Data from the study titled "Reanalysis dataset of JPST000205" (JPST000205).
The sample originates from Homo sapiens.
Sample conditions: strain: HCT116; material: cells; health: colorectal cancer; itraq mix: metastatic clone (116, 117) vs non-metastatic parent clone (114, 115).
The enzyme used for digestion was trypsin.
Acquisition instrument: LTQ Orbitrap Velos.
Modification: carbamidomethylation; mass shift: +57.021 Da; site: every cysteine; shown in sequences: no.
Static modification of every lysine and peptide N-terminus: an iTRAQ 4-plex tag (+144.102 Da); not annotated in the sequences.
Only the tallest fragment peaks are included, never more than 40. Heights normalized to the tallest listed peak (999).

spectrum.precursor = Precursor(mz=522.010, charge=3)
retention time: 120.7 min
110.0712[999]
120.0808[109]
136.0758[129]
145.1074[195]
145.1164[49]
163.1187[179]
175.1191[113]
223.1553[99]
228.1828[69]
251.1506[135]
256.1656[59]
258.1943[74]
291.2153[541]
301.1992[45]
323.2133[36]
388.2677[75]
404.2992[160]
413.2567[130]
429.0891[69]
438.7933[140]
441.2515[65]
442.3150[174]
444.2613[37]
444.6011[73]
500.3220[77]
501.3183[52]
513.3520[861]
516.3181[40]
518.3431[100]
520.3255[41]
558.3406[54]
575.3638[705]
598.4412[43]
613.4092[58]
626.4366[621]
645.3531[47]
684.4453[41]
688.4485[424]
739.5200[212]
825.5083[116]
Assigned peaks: 291.22 y1 +K, 404.30 y2 +L, 518.34 y3 +N, 575.36 y4 +G, 688.45 y5 +L, 825.51 y6 +H, 413.26 y6 2+, 258.19 b1 +I, 442.32 b3 +LA, 513.35 b4 +A, 626.44 b5 +I, 739.52 b6 +L, 438.79 b7 2+ +H, 501.32 y3-NH3, 558.34 y4-NH3, 598.44 a5, 223.16 int LH-CO, 251.15 int LH, 256.17 int LAA, 110.07 imm(H), 145.11 intact tag
Rank 1: ILAAILHLGNLK
Assignment confidence: confident, 99%
Chemical formula: C68[13C]6H130N18[15N]2O16; Calculated mass: 1563.0116 Da; Share of listed intensity explained: 81%; Species: Homo sapiens; Measured neutral mass: 1563.008 Da